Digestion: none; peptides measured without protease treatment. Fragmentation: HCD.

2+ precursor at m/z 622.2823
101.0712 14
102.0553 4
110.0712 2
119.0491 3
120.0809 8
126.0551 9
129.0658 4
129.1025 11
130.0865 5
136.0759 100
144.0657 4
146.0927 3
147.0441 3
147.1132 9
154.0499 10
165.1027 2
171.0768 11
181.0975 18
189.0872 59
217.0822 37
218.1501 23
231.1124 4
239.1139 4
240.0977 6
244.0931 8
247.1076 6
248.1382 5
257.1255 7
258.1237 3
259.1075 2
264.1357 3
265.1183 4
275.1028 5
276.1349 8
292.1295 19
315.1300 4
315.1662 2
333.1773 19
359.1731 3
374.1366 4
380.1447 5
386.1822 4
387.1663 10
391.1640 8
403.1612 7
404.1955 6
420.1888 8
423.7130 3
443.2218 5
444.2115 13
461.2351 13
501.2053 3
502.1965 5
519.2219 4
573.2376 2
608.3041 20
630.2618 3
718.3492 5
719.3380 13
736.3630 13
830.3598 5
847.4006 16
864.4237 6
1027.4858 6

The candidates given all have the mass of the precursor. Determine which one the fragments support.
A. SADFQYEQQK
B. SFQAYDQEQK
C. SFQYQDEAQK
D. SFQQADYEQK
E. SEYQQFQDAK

E; SEYQQFQDAK. Count the b and y ions that match: 1 for A, 1 for B, 2 for C, 1 for D and 10 for E.

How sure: confident
Identified fragments:
| m/z | ion |
|---|---|
| 101.0712 | imm. Q |
| 102.0553 | imm. E |
| 120.0809 | imm. F |
| 129.1025 | y1-H2O+ |
| 130.0865 | y1-NH3+ |
| 136.0759 | imm. Y |
| 147.1132 | y1+ |
| 189.0872 | a2+ |
| 217.0822 | b2+ |
| 218.1501 | y2+ |
| 244.0931 | internal QD |
| 248.1382 | internal QF-CO |
| 257.1255 | internal QQ |
| 264.1357 | internal YQ-CO |
| 276.1349 | internal QF |
| 292.1295 | internal YQ |
| 315.1300 | internal QDA |
| 315.1662 | y3-H2O+ |
| 333.1773 | y3+ |
| 380.1447 | b3+ |
| 391.1640 | internal FQD |
| 404.1955 | internal QQF |
| 420.1888 | internal YQQ |
| 423.7130 | y7-H2O++ |
| 443.2218 | y4-H2O+ |
| 444.2115 | y4-NH3+ |
| 461.2351 | y4+ |
| 519.2219 | internal QFQD |
| 608.3041 | y5+ |
| 718.3492 | y6-H2O+ |
| 719.3380 | y6-NH3+ |
| 736.3630 | y6+ |
| 847.4006 | y7-NH3+ |
| 864.4237 | y7+ |
| 1027.4858 | y8+ |